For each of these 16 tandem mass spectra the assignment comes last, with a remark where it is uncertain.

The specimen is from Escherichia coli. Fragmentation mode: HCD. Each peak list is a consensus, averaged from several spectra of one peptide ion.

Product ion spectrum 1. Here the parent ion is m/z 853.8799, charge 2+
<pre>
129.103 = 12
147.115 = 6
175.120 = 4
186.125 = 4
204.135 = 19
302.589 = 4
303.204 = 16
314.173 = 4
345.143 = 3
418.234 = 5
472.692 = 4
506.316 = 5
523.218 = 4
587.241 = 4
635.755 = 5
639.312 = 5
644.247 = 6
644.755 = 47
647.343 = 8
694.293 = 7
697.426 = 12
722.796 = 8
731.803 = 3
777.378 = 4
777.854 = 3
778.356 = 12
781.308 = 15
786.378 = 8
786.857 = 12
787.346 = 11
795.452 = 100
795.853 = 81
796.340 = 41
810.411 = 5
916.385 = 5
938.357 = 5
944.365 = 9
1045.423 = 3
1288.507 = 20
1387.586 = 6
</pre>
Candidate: C(cam)PRC(cam)WHYTQDVGK
Probability correct: 0.90
Other contenders: -
Mods: carbamidomethylation on C1 and carbamidomethylation on C4
Explained intensity: 14%
Ions assigned: 129.103 -> y1-18, 147.115 -> y1, 186.125 -> y2-18, 204.135 -> y2, 303.204 -> y3, 418.234 -> y4, 647.343 -> y6, 810.411 -> y7

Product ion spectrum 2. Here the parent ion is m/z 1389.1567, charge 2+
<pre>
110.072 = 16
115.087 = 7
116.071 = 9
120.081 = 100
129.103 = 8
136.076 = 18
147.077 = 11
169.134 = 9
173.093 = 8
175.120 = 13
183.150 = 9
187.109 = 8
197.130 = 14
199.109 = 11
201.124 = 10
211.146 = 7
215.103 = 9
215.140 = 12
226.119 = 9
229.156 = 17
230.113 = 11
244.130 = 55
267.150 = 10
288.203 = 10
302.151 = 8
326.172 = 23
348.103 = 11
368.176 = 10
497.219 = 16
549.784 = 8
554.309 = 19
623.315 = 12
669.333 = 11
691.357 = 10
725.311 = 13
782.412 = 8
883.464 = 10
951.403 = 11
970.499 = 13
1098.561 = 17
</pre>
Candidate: VMHEPM(ox)PEVFFTAFGASTLDHELR
Probability correct: 0.80
Other contenders: VMHEPMP(ox)EVFFTAFGASTLDHELR [0.05]
Ions assigned, assuming the first: 110.072 -> H immonium, 120.081 -> F immonium, 173.093 -> int TA, 175.120 -> y1, 197.130 -> int TL-18, 215.140 -> int TL, 288.203 -> y2, 326.172 -> int PEV, 368.176 -> b3, 497.219 -> b4, 554.309 -> y4, 669.333 -> y5, 782.412 -> y6, 883.464 -> y7, 970.499 -> y8, 1098.561 -> y10

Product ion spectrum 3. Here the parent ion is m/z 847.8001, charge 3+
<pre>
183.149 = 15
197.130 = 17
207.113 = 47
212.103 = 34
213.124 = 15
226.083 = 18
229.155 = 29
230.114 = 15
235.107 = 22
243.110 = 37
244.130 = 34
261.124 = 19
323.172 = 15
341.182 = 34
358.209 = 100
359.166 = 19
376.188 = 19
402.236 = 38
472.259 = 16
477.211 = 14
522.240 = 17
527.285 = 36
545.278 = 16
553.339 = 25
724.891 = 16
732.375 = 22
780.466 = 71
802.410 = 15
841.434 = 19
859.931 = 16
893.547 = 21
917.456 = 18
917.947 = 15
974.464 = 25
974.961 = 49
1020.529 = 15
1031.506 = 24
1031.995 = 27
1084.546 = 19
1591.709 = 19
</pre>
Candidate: YVAGRSGRVVMTEELLPAPIPASK
Probability correct: 0.60
Other contenders: -
Ions assigned: 402.236 -> y4, 780.466 -> y8, 893.547 -> y9

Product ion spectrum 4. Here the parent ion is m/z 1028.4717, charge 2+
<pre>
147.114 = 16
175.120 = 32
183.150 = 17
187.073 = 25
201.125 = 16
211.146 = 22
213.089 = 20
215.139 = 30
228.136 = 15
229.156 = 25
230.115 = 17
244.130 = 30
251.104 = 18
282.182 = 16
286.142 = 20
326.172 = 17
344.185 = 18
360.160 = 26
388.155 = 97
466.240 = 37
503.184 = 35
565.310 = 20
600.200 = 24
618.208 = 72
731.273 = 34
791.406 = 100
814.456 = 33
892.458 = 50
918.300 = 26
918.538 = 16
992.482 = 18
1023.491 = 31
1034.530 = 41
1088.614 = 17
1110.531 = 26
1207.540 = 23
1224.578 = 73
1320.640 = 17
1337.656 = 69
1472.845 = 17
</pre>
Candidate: M(ox)DLDDIINSMTPEVYQR
Probability correct: 0.99
Other contenders: -
Mods: oxidation on M1
Explained intensity: 39%
Ions assigned: 175.120 -> y1, 326.172 -> int PEV, 466.240 -> y3, 565.310 -> y4, 791.406 -> y6, 892.458 -> y7, 1023.491 -> y8, 1110.531 -> y9, 1207.540 -> y10-17, 1224.578 -> y10, 1320.640 -> y11-17, 1337.656 -> y11

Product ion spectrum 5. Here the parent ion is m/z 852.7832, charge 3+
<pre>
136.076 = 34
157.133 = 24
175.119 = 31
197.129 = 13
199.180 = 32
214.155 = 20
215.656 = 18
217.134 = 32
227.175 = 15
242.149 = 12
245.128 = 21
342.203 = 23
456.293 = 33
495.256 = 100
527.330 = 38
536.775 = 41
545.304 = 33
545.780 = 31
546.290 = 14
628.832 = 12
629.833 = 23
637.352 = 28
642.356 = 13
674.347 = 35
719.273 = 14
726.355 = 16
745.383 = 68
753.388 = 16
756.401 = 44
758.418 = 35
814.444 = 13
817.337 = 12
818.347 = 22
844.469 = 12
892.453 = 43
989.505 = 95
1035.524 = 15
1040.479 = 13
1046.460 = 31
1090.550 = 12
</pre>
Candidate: M(ox)GVRNSAHTLAKLATPFAEGEALR
Probability correct: 0.65
Other contenders: MGVRNSAH(ox)TLAKLATPFAEGEALR [0.25]
Ions assigned, assuming the first: 175.119 -> y1, 217.134 -> int PF-28, 245.128 -> int PF, 495.256 -> y9^2+, 536.775 -> y10-18^2+, 545.304 -> y5, 545.780 -> y10^2+, 546.290 -> y10^2+ M+1, 628.832 -> y12-18^2+, 674.347 -> y6, 745.383 -> y7, 844.469 -> y16^2+, 892.453 -> y8, 989.505 -> y9, 1090.550 -> y10

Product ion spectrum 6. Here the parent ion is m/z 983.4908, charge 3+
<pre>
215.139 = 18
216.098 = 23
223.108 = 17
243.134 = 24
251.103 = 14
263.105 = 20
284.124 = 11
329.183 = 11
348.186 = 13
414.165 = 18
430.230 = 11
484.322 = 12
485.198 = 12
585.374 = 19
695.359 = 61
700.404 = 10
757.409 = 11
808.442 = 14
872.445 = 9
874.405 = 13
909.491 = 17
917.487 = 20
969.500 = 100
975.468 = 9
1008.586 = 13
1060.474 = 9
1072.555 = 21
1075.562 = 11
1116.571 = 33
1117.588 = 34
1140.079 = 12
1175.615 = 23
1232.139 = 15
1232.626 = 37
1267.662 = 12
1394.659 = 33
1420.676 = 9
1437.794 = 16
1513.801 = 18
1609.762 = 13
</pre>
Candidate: SYYALAESVKNIFGY(ac)QYTIPTHQGR
Probability correct: 0.90
Other contenders: -
Mods: acetylation on Y15
Explained intensity: 30%
Ions assigned: 223.108 -> a2, 251.103 -> b2, 348.186 -> y6^2+, 414.165 -> b3, 485.198 -> b4, 695.359 -> y6, 808.442 -> y7, 909.491 -> y8, 1072.555 -> y9, 1232.626 -> y21^2+, 1609.762 -> y13

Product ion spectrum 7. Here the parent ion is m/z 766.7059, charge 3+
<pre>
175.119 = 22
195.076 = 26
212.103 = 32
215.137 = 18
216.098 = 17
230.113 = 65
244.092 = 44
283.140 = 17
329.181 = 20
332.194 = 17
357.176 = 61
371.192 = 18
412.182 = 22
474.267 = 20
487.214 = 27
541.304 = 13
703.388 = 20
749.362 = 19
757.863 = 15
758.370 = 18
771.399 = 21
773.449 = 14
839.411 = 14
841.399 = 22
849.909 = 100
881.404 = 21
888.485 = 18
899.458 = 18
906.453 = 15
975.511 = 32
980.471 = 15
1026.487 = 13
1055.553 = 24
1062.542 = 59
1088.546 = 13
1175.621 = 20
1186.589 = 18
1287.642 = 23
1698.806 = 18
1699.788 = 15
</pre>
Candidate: TQQEIPNAETMK(fo)QTESHAVK
Probability correct: 0.90
Other contenders: -
Mods: formylation on K12
Explained intensity: 48%
Ions assigned: 212.103 -> b2-18, 230.113 -> b2, 283.140 -> int PNA, 371.192 -> int QEI, 412.182 -> int PNAE, 487.214 -> b4, 541.304 -> y5, 771.399 -> y7, 841.399 -> y15-17^2+, 849.909 -> y15^2+, 899.458 -> y8, 906.453 -> y16^2+, 1026.487 -> y18-17^2+, 1055.553 -> y9, 1186.589 -> y10, 1287.642 -> y11, 1698.806 -> y15, 1699.788 -> y15 M+1

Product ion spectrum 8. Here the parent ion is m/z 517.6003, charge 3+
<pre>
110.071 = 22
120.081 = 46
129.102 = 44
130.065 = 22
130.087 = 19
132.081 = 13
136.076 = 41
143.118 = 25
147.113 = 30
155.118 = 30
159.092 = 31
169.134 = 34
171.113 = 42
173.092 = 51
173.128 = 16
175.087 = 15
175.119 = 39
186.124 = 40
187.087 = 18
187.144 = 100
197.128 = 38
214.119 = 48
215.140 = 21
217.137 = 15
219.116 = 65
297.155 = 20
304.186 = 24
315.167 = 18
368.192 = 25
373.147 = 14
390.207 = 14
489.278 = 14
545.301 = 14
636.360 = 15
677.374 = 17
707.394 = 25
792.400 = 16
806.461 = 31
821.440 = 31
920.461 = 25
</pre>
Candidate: AWDAW(ox)VVAGHAPVR
Probability correct: 0.70
Other contenders: AW(ox)DAWVVAGHAPVR [0.20]
Ions assigned, assuming the first: 110.071 -> H immonium, 159.092 -> W immonium, 175.119 -> y1, 186.124 -> y3^2+, 373.147 -> b3, 636.360 -> y6, 707.394 -> y7, 806.461 -> y8

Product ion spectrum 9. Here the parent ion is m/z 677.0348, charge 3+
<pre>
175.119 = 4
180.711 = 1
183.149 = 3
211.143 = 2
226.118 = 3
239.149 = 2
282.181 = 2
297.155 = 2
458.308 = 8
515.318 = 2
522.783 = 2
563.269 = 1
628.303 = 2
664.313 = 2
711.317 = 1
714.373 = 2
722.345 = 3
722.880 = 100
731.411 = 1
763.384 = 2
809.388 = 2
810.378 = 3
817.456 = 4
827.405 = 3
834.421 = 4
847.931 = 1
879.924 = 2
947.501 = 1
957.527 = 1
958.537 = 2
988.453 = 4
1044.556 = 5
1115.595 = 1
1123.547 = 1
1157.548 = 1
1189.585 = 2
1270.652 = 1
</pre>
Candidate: M(ox)PVIKVRENEPFDVALR
Probability correct: 0.90
Other contenders: -
Mods: oxidation on M1
Explained intensity: 65%
Ions assigned: 175.119 -> y1, 458.308 -> y4, 714.373 -> y12-17^2+, 722.880 -> y12^2+, 817.456 -> y7, 1189.585 -> y10

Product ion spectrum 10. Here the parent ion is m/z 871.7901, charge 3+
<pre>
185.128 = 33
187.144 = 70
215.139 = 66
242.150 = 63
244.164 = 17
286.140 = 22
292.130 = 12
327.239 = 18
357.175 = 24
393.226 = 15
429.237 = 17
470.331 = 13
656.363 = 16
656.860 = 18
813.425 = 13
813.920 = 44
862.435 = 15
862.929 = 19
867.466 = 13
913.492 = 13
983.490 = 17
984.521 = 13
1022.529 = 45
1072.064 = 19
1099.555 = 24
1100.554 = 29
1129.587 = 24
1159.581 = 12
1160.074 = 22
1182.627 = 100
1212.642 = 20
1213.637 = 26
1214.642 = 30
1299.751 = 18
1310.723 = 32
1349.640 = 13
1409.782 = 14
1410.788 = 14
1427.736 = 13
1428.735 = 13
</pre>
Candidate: IAGLDVGADDYLVKPF(deam)ALEELHAR
Probability correct: 0.60
Other contenders: -
Ions assigned: 185.128 -> b2, 242.150 -> b3, 656.363 -> y11^2+, 656.860 -> y11^2+ M+1, 867.466 -> y7, 1410.788 -> y12

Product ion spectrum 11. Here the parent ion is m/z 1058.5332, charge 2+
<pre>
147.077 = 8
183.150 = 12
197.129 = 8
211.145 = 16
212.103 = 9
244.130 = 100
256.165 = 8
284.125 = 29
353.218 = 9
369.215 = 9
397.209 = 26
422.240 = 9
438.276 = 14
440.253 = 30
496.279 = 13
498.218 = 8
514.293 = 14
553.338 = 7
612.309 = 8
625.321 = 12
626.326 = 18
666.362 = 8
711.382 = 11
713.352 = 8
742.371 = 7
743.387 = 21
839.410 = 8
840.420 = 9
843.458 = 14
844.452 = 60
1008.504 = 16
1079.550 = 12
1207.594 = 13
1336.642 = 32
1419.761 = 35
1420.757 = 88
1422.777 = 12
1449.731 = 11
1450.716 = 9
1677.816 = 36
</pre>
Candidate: LPLN(deam)PMIEQATSTLSESQR
Probability correct: 0.90
Other contenders: -
Mods: deamidation on N4
Explained intensity: 21%
Ions assigned: 183.150 -> a2, 211.145 -> b2, 839.410 -> y15^2+, 1008.504 -> y9, 1079.550 -> y10, 1207.594 -> y11, 1336.642 -> y12, 1449.731 -> y13, 1450.716 -> y13 M+1, 1677.816 -> y15

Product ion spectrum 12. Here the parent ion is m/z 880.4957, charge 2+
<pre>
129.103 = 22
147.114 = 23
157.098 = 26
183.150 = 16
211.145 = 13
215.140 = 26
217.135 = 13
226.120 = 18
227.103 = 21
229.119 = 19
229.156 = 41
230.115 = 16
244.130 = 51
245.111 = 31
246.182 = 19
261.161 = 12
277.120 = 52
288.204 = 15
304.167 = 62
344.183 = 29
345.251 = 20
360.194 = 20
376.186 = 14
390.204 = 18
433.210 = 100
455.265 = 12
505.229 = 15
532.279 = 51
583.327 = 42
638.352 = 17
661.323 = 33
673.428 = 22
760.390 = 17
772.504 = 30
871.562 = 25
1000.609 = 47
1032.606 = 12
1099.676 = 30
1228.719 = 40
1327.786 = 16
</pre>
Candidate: (carb)-LFEVEVEVVNTLVVK
Probability correct: 0.99
Other contenders: -
Mods: carbamylation on the N-terminus
Explained intensity: 65%
Ions assigned: 129.103 -> a1, 147.114 -> y1, 157.098 -> b1, 215.140 -> int TL, 229.119 -> int EV, 229.156 -> y2-17, 246.182 -> y2, 277.120 -> int FE, 304.167 -> b2, 345.251 -> y3, 376.186 -> int FEV, 433.210 -> b3, 505.229 -> int FEVE, 532.279 -> b4, 661.323 -> b5, 673.428 -> y6, 760.390 -> b6, 871.562 -> y8, 1000.609 -> y9, 1099.676 -> y10, 1228.719 -> y11, 1327.786 -> y12

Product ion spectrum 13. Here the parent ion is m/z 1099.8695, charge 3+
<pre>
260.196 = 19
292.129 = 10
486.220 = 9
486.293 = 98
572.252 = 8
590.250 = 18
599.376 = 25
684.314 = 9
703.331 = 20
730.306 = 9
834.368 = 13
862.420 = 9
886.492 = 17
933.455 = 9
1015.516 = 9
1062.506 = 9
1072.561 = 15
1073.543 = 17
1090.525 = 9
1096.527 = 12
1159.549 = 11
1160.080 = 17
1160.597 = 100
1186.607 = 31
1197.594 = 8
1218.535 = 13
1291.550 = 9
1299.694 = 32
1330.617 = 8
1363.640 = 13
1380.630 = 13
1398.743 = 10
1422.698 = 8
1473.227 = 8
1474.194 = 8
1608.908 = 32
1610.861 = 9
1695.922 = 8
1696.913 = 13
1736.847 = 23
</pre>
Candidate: DEM(ox)LM(ox)SASETLAQYSPLVLNGEGMVLPELK
Probability correct: 0.90
Other contenders: -
Mods: oxidation on M3 and oxidation on M5
Explained intensity: 44%
Ions assigned: 260.196 -> y2, 292.129 -> int QY, 486.293 -> y4, 599.376 -> y5, 886.492 -> y8, 1015.516 -> y9, 1072.561 -> y10, 1186.607 -> y11, 1299.694 -> y12, 1398.743 -> y13, 1608.908 -> y15, 1695.922 -> y16, 1696.913 -> y16 M+1

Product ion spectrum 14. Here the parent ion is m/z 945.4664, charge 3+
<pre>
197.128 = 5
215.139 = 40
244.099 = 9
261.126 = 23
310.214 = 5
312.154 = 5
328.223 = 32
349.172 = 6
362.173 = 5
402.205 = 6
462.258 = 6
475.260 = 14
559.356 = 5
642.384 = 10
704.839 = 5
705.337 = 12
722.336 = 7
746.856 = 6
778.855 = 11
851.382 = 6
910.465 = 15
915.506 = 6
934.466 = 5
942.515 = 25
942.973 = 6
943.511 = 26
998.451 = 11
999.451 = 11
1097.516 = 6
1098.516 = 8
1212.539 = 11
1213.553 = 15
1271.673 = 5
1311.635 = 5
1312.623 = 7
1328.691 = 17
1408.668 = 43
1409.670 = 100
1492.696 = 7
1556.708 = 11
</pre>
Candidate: ERMLMYKTIIM(ox)PVDVFEMELSDK
Probability correct: 0.60
Other contenders: ERMLM(ox)YKTIIMPVDVFEMELSDK [0.15]; ERM(ox)LMYKTIIMPVDVFEMELSDK [0.15]
Ions assigned, assuming the first: 197.128 -> int PV, 215.139 -> int TI, 261.126 -> int IM(ox), 310.214 -> int TII-18, 312.154 -> int PVD, 328.223 -> int TII, 349.172 -> y3, 362.173 -> int DVF, 462.258 -> y4, 475.260 -> int TIIM(ox), 704.839 -> y12^2+, 722.336 -> y6, 851.382 -> y7, 910.465 -> b15-17^2+, 934.466 -> b7-18, 998.451 -> y8, 999.451 -> y8 M+1, 1097.516 -> y9, 1212.539 -> y10, 1213.553 -> y10 M+1, 1311.635 -> y11, 1312.623 -> y11 M+1, 1408.668 -> y12

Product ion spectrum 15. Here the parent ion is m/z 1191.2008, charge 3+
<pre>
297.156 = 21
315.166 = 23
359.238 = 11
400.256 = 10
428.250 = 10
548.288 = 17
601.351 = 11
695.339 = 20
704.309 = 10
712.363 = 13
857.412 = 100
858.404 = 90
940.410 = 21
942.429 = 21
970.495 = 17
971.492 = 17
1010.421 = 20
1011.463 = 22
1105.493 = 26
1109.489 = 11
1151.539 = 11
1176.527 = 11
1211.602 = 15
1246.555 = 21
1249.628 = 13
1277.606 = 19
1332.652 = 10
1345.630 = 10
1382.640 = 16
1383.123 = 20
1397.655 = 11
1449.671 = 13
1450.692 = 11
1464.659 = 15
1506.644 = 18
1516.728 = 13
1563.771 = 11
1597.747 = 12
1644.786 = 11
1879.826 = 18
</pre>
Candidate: (succ)-TNLTDYGC(cam)FVEIEEGVEGLVHVSEMDWTNK
Probability correct: 0.60
Other contenders: -
Ions assigned: 548.288 -> y4, 1010.421 -> y8, 1109.489 -> y9, 1246.555 -> y10, 1345.630 -> y11, 1382.640 -> y24^2+, 1383.123 -> y24^2+ M+1, 1644.786 -> y14

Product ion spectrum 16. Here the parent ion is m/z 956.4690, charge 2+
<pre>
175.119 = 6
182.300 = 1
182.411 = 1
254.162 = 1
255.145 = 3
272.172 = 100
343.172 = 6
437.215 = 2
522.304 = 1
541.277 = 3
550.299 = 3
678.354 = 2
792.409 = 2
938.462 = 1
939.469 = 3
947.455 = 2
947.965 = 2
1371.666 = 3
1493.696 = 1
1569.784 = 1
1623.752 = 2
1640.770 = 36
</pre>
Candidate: RADQI(ox)QWSAGIEPGDPR
Probability correct: 0.90
Other contenders: -
Mods: oxidation on I5
Explained intensity: 89%
Ions assigned: 175.119 -> y1, 254.162 -> y2-18, 255.145 -> y2-17, 272.172 -> y2, 343.172 -> b3, 541.277 -> y5, 947.965 -> p-17^2+, 1371.666 -> b12, 1623.752 -> b15-17, 1640.770 -> b15